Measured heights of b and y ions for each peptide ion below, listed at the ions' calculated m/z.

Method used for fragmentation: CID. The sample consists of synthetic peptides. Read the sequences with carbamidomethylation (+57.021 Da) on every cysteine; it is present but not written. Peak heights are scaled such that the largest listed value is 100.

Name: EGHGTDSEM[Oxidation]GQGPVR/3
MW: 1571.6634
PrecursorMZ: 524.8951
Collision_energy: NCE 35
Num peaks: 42
175.119 11 y1
186.124 3 y3++
187.071 1 b2
191.079 1 b4++
214.634 1 y4++
274.187 1 y2
278.664 3 y5++
299.117 1 b6++
307.174 5 y6++
324.130 1 b3
342.633 1 b7++
371.240 21 y3
380.692 51 y7++
381.152 51 b4
407.154 8 b8++
428.262 100 y4
445.213 6 y8++
480.672 54 b9++
482.199 4 b5
488.729 7 y9++
509.183 16 b10++
546.243 2 y10++
556.320 19 y5
573.212 55 b11++
597.226 11 b6
601.723 10 b12++
613.342 66 y6
625.278 1 y12++
650.249 1 b13++
684.258 5 b7
693.807 1 y13++
699.783 25 b14++
722.318 1 y14++
760.377 15 y7
813.301 24 b8
889.420 1 y8
960.336 4 b9
976.452 1 y9
1017.358 2 b10
1091.479 1 y10
1145.416 1 b11
1202.438 1 b12

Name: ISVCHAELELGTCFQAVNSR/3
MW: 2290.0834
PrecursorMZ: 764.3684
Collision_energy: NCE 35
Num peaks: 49
238.135 1 y4++
262.151 11 y2
299.144 2 b5++
300.192 3 b3
376.194 59 y3
399.184 2 b7++
411.217 4 y7++
455.726 6 b8++
460.222 2 b4
475.262 43 y4
491.232 16 y8++
520.247 19 b9++
541.756 18 y9++
546.299 80 y5
570.267 14 y10++
576.790 32 b10++
597.281 7 b5
605.300 15 b11++
626.809 21 y11++
655.824 34 b12++
674.358 53 y6
691.330 20 y12++
735.839 57 b13++
797.361 18 b7
809.374 19 b14++
812.393 3 y14++
821.426 52 y7
847.912 1 y15++
873.403 65 b15++
908.921 54 b16++
910.445 19 b8
916.441 6 y16++
958.456 100 b17++
981.457 34 y8
996.457 2 y17++
1015.477 36 b18++
1039.488 44 b9
1045.991 5 y18++
1058.993 13 b19++
1082.505 8 y9
1089.507 2 y19++
1139.526 19 y10
1152.572 44 b10
1209.593 11 b11
1252.610 4 y11
1310.641 7 b12
1381.653 3 y12
1470.672 2 b13
1617.740 3 b14

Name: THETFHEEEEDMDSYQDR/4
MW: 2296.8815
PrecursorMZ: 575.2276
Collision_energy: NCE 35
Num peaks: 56
175.119 2 y1
209.606 2 y3++
235.106 1 b4++
239.114 2 b2
251.782 1 b6+++
290.146 10 y2
291.138 7 y4++
294.796 1 b7+++
334.654 14 y5++
368.156 1 b3
377.169 2 b6++
380.825 1 b9+++
392.167 8 y6++
418.204 67 y3
423.839 1 b10+++
441.691 2 b7++
457.687 5 y7++
462.181 3 b11+++
469.204 1 b4
505.861 6 b12+++
506.212 6 b8++
515.201 2 y8++
544.204 12 b13+++
561.546 9 y13+++
570.733 1 b9++
579.722 1 y9++
581.268 11 y4
610.569 1 y14+++
616.273 2 b5
627.569 2 b15+++
635.255 10 b10++
644.243 1 y10++
644.251 1 y15+++
668.300 18 y5
670.255 4 b16+++
687.266 1 y16+++
692.768 100 b11++
708.597 7 b17+++
708.765 7 y11++
753.331 1 b6
758.288 19 b12++
773.286 1 y12++
783.327 11 y6
815.802 38 b13++
841.815 2 y13++
859.318 18 b14++
882.374 1 b7
915.350 1 y14++
940.849 1 b15++
965.873 1 y15++
1004.879 1 b16++
1011.417 1 b8
1029.394 1 y8
1030.395 1 y16++
1269.502 1 b10
1384.529 1 b11

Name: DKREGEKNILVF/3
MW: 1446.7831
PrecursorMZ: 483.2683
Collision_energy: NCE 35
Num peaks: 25
166.086 8 y1
200.619 1 b3++
244.129 1 b2
265.140 4 b4++
265.155 4 y2
293.651 1 b5++
367.234 1 y6++
378.239 1 y3
400.230 1 b3
422.220 2 b7++
479.241 1 b8++
491.323 1 y4
529.273 3 b4
535.783 8 b9++
602.838 1 y10++
641.859 100 b11++
666.885 1 y11++
715.337 1 b6
733.461 1 y6
843.432 1 b7
862.503 1 y7
919.525 1 y8
957.475 1 b8
1048.567 1 y9
1070.559 1 b9

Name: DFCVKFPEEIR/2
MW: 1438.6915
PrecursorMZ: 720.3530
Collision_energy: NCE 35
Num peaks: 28
263.103 5 b2
288.203 19 y2
322.174 1 y5++
325.652 1 b5++
399.186 1 b6++
417.246 6 y3
423.133 31 b3
459.756 2 y7++
509.290 1 y8++
512.234 1 b8++
522.202 10 b4
546.288 2 y4
576.755 1 b9++
589.305 21 y9++
633.297 1 b10++
643.341 77 y5
650.297 3 b5
662.840 72 y10++
790.409 100 y6
797.365 27 b6
894.418 1 b7
918.504 65 y7
1017.573 23 y8
1023.460 4 b8
1152.503 12 b9
1177.603 4 y9
1265.587 2 b10
1324.672 1 y10

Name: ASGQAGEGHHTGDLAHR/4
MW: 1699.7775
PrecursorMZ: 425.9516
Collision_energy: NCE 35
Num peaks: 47
156.593 1 y2++
159.076 6 b2
175.119 1 y1
192.111 1 y3++
204.447 1 y5+++
216.098 1 b3
223.454 1 y6+++
248.653 3 y4++
257.137 1 y7+++
302.823 1 y8+++
306.167 1 y5++
311.470 1 b10+++
312.178 2 y2
334.677 1 y6++
344.156 2 b4
345.153 1 b11+++
348.509 1 y9+++
364.160 1 b12+++
367.516 6 y10+++
383.215 3 y3
398.173 1 b9++
415.194 2 b5
429.538 1 y12+++
453.731 28 y8++
463.876 1 b15+++
466.702 1 b10++
472.215 1 b6
496.299 5 y4
509.563 11 b16+++
514.910 100 y15+++
517.226 1 b11++
543.921 35 y16+++
545.737 1 b12++
550.771 2 y10++
601.258 1 b7
603.250 3 b13++
611.326 1 y5
643.803 5 y12++
658.279 1 b8
659.792 1 b14++
668.347 1 y6
679.321 9 y13++
769.395 1 y7
771.861 1 y15++
795.338 1 b9
906.454 1 y8
932.397 1 b10

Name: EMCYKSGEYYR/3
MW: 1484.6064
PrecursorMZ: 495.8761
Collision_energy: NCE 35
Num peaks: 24
175.119 3 y1
251.126 7 y3++
261.090 2 b2
315.648 2 y4++
338.182 11 y2
344.158 6 y5++
387.674 10 y6++
421.121 1 b3
428.670 1 b7++
451.722 43 y7++
501.246 26 y3
533.254 100 y8++
574.723 1 b9++
584.184 1 b4
613.269 52 y9++
630.288 6 y4
656.255 1 b10++
678.789 1 y10++
687.310 9 y5
712.279 1 b5
774.342 4 y6
799.311 1 b6
856.333 1 b7
985.375 1 b8

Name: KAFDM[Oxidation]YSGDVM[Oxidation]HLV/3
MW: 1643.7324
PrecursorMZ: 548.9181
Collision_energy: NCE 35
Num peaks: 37
174.108 1 b3++
200.139 1 b2
231.170 2 y2
258.136 2 y4++
305.139 2 b5++
307.670 10 y5++
347.208 3 b3
365.184 7 y6++
368.229 12 y3
386.670 4 b6++
393.694 12 y7++
430.186 47 b7++
437.210 11 y8++
458.697 5 b8++
462.235 6 b4
515.265 47 y4
516.211 50 b9++
518.742 10 y9++
565.745 18 b10++
592.260 2 y10++
609.270 14 b5
614.333 17 y5
639.263 19 b11++
649.773 7 y11++
707.792 7 b12++
723.307 5 y12++
729.360 13 y6
758.826 5 y13++
764.334 100 b13++
772.333 21 b6
786.381 39 y7
859.365 9 b7
873.413 8 y8
916.387 4 b8
1031.414 9 b9
1036.477 1 y9
1130.482 1 b10

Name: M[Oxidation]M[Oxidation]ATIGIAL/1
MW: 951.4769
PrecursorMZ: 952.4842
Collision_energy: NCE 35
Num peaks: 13
295.078 5 b2
316.223 1 y3
366.115 8 b3
373.245 1 y4
467.163 13 b4
486.329 3 y5
580.247 21 b5
587.376 7 y6
637.268 16 b6
658.413 11 y7
750.352 100 b7
805.449 1 y8
821.390 96 b8

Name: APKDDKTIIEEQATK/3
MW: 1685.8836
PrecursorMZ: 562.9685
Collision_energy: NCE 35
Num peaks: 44
169.097 6 b2
206.613 1 b4++
224.132 1 y4++
248.160 7 y2
264.127 1 b5++
288.653 1 y5++
297.192 5 b3
319.198 7 y3
328.174 14 b6++
353.174 1 y6++
378.698 14 b7++
409.716 15 y7++
412.219 25 b4
435.240 40 b8++
447.256 18 y4
466.258 6 y8++
491.782 40 b9++
516.782 9 y9++
527.246 26 b5
556.303 10 b10++
576.299 31 y5
580.830 4 y10++
620.825 12 b11++
638.343 29 y11++
655.341 60 b6
684.854 9 b12++
695.857 47 y12++
705.341 99 y6
720.372 28 b13++
756.389 13 b7
759.904 70 y13++
770.896 23 b14++
808.430 12 y14++
818.425 100 y7
869.473 9 b8
931.509 19 y8
982.557 3 b9
1032.557 7 y9
1111.599 1 b10
1160.652 1 y10
1240.642 1 b11
1275.679 1 y11
1368.701 1 b12
1390.706 1 y12

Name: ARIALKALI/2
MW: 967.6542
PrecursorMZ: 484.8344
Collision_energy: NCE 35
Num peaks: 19
228.146 5 b2
245.186 16 y2
263.179 1 b5++
316.223 2 y3
327.227 6 b6++
341.230 4 b3
362.745 28 b7++
371.265 1 y7++
412.267 8 b4
419.287 100 b8++
444.318 6 y4
449.316 1 y8++
525.351 49 b5
557.402 2 y5
628.439 1 y6
653.446 56 b6
724.483 33 b7
741.523 4 y7
837.567 2 b8

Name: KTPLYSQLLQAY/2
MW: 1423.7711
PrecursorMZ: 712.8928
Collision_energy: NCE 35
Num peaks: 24
230.150 5 b2
253.118 19 y2
327.203 1 b3
381.177 17 y3
440.287 8 b4
466.266 2 b8++
494.261 10 y4
522.808 9 b9++
586.837 31 b10++
603.350 37 b5
607.345 8 y5
622.356 100 b11++
690.382 14 b6
735.404 6 y6
818.441 12 b7
822.436 31 y7
931.525 31 b8
985.499 14 y8
1044.609 75 b9
1098.583 3 y9
1172.667 63 b10
1195.636 28 y10
1243.704 5 b11
1296.683 1 y11